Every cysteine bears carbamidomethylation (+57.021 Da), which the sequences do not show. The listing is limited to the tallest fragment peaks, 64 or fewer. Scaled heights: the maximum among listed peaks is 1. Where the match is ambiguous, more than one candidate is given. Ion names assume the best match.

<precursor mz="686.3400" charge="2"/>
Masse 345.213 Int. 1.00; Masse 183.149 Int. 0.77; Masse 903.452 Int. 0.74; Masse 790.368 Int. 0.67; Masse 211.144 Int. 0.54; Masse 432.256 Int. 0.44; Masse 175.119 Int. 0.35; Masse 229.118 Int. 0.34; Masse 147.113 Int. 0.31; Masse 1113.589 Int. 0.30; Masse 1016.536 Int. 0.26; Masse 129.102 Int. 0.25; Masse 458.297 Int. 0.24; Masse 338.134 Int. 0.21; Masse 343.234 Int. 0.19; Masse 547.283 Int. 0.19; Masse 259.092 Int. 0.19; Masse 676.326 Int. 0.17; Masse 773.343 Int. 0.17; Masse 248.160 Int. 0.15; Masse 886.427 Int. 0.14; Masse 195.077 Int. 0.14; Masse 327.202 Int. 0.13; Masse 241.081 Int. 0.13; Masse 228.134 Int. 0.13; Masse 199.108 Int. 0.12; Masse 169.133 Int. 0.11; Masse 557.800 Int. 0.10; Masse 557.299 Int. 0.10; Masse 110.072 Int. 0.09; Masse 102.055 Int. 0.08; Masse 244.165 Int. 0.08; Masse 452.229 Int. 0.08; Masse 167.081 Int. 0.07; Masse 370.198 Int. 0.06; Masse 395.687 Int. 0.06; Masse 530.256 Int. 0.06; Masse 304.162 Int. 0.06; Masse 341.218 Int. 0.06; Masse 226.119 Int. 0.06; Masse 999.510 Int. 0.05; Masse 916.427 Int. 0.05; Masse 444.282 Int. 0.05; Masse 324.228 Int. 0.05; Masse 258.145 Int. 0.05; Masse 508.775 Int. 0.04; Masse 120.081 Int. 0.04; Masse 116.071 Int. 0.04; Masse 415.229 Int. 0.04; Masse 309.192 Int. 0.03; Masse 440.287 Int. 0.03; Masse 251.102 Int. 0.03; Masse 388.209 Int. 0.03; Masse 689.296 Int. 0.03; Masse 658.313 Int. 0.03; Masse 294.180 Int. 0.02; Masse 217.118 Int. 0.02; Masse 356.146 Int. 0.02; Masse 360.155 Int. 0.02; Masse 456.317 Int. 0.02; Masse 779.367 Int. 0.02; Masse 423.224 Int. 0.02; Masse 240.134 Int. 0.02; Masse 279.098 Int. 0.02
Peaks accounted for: 175.119 = y1 +R; 304.162 = y2 +E; 432.256 = y3 +K; 547.283 = y4 +D; 676.326 = y5 +E; 790.368 = y6 +N; 395.687 = y6^2; 903.452 = y7 +L; 452.229 = y7^2; 1016.536 = y8 +L; 508.775 = y8^2; 1113.589 = y9 +P; 557.299 = y9^2; 259.092 = b2 +EE; 356.146 = b3 +P; 415.229 = y3-NH3; 530.256 = y4-NH3; 658.313 = y5-H2O; 773.343 = y6-NH3; 886.427 = y7-NH3; 999.510 = y8-NH3; 241.081 = b2-H2O; 338.134 = b3-H2O; 102.055 = a1; 183.149 = internal PL-CO; 211.144 = internal PL; 228.134 = internal LN; 240.134 = internal KE-H2O; 258.145 = internal KE; 324.228 = internal PLL; 341.218 = internal LLN; 557.800 = y9^2 13C
ID: EEPLLNEDKER [secure, 99%]
PTMs: none; Formula: C57H94N16O23; Precursor error: -1.7 ppm; Matched intensity: 62%; Bonds covered: 9 of 10; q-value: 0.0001; Taxon: Saccharomyces cerevisiae; Residues the ladder does not order: none

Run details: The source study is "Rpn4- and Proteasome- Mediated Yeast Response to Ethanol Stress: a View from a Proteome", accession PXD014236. Sample from Saccharomyces cerevisiae. Sample conditions: medium: YPD. The enzyme used for digestion was trypsin. Spectra were acquired on Q Exactive HF.